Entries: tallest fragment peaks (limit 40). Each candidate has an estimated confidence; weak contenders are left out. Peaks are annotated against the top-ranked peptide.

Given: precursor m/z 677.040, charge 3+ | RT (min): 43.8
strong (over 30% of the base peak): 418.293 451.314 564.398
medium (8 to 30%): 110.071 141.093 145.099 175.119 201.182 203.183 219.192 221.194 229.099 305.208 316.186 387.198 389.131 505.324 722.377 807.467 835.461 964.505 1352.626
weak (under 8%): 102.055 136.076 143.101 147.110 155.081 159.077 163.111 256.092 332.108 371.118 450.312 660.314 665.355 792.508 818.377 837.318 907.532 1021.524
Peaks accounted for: 451.31 (y1+ +K[iTRAQ8plex]), 564.40 (y2+ +I), 792.51 (y4+ +DL), 907.53 (y5+ +D), 418.29 (b1+ +[iTRAQ8plex]-L), 505.32 (b2+ +S), 665.36 (b3+ +C[Carbamidomethyl]), 722.38 (b4+ +G), 835.46 (b5+ +L), 964.51 (b6+ +E), 1021.52 (b7+ +G), 1352.63 (b10+ +TDD), 807.47 (a5+), 159.08 (int GT), 332.11 (int TDD), 389.13 (int GTDD), 102.06 (imm(E)), 305.21 (tag ion)
Candidates:
#1 [iTRAQ8plex]-LSC[Carbamidomethyl]GLEGTDDLIK[iTRAQ8plex] (almost certain)
Modifications: an iTRAQ 8-plex tag on the N-terminus, carbamidomethylation on C3 and an iTRAQ 8-plex tag on K13
Matched intensity: 62%
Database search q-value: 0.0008
Source protein: cystathionine gamma-lyase (C7M84_006448, A0A423TEZ4)
Observed mass: 2028.098 Da

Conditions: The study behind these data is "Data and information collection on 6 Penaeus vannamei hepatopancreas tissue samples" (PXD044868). Sample from Penaeus vannamei. Recorded for this sample: material: hepatopancreas; treatment: white spot syndrome virus infection; time: 12 h post infection. Protein cleavage by trypsin. Instrument = Q Exactive HF.